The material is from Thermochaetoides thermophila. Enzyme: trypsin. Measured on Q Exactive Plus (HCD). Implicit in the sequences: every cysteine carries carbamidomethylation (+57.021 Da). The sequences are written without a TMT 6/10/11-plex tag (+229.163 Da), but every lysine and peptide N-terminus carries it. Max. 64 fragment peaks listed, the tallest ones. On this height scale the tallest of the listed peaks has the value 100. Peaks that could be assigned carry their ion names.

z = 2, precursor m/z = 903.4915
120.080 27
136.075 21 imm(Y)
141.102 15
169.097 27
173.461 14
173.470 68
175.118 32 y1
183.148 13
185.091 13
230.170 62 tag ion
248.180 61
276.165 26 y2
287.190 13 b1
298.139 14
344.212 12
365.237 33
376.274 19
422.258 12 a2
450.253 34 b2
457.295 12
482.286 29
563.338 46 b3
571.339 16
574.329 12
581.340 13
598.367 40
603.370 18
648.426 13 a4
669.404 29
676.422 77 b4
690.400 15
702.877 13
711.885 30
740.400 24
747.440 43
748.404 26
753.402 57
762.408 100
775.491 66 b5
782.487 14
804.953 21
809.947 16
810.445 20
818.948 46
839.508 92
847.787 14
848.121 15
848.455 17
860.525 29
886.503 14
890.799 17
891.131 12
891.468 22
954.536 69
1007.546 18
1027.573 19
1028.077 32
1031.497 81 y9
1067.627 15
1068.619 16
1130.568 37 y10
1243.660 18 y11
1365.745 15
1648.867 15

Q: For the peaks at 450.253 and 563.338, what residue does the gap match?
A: That is a gap of 113.085, so it matches leucine or isoleucine (L/I) (residue mass 113.084).

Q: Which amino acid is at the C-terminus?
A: R (arginine).

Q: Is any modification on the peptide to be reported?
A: None to report.

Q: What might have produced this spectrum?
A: GYLIVPGLEETETR 99%